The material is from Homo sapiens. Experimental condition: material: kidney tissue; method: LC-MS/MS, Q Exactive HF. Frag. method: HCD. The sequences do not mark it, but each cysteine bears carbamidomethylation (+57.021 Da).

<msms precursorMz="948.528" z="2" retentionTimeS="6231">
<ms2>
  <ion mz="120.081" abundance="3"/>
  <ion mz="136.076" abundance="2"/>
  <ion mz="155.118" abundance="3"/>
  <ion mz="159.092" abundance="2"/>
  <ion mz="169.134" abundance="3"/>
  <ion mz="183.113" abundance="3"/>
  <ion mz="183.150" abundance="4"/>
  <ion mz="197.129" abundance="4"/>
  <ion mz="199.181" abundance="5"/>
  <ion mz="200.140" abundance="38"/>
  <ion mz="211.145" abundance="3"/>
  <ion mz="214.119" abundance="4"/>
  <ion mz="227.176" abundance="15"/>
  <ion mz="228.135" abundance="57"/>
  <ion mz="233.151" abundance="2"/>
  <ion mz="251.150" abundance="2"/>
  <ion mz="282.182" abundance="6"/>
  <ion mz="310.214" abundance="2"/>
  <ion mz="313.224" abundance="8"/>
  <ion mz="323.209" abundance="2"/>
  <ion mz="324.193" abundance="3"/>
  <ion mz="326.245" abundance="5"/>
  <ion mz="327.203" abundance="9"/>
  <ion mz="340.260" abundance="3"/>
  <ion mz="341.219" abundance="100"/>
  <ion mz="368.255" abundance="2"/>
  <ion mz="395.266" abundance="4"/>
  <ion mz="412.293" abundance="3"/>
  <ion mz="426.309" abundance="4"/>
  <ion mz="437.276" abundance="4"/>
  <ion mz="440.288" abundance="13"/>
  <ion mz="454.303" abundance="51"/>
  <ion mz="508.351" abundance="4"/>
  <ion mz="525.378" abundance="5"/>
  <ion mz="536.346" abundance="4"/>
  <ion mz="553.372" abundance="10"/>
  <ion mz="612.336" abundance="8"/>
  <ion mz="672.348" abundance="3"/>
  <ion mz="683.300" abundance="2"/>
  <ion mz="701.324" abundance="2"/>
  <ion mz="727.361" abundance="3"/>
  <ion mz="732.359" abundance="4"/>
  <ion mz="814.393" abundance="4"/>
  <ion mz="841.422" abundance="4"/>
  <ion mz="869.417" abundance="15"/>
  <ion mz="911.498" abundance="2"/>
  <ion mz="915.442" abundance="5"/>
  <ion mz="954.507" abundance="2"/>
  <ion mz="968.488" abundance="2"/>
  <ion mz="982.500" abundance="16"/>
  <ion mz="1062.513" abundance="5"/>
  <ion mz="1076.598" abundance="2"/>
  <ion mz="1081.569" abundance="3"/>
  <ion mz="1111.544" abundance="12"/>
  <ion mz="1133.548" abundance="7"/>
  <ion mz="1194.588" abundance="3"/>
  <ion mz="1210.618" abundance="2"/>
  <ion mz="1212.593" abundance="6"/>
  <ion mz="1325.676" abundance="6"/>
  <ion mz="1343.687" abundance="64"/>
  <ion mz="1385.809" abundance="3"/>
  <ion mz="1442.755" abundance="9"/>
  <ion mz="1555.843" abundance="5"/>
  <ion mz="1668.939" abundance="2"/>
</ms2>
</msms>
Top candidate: NILLVPIAFTSDHIETL
Probability: 99%
Modifications: none; Elemental formula: C88H142N20O26; Intensity explained: 78%; Backbone bonds with an ion: 11 of 16; Protein: Ferrochelatase, mitochondrial (FECH, P22830); Neutral mass: 1895.041 Da
Assigned peaks:
imm(F): 120.081
internal-VP-CO: 169.134
internal-PI-CO: 183.150
internal-VP: 197.129
internal-IL-CO: 199.181
a2+: 200.140
internal-PI: 211.145
internal-IL: 227.176
b2+: 228.135
y2+: 233.151
internal-HI: 251.150
internal-PIA: 282.182
internal-LVP: 310.214
a3+: 313.224
b3-H2O+: 323.209
b3-NH3+: 324.193
internal-LLV: 326.245
internal-ILL: 340.260
b3+: 341.219
a4+: 426.309
b4-NH3+: 437.276
b4+: 454.303
a5+: 525.378
b5-NH3+: 536.346
b5+: 553.372
y5+: 612.336
y12++: 672.348
y6+: 727.361
y7+: 814.393
y8+: 915.442
y9+: 1062.513
y10+: 1133.548
y12-H2O+: 1325.676
y12+: 1343.687
y13+: 1442.755
y14+: 1555.843
y15+: 1668.939